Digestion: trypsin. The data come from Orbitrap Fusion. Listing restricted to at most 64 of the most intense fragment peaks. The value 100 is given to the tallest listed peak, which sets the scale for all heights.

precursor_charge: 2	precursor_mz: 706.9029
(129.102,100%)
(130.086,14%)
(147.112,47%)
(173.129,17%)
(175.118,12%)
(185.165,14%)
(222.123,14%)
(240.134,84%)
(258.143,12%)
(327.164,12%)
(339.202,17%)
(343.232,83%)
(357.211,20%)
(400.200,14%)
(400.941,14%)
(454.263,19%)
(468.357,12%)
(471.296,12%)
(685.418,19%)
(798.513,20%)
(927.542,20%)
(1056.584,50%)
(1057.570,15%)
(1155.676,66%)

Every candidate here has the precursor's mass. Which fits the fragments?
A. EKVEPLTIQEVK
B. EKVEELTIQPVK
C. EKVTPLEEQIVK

Answer: B
Matches (b and y ions) = 6 for A, 10 for B and 5 for C.

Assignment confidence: 0.99
Peak annotations:
147.11,y1
343.23,y3
471.30,y4
685.42,y6
798.51,y7
927.54,y8
1056.58,y9
1155.68,y10
258.14,b2
357.21,b3
129.10,y1-H2O
130.09,y1-NH3
454.26,y4-NH3
240.13,b2-H2O
339.20,b3-H2O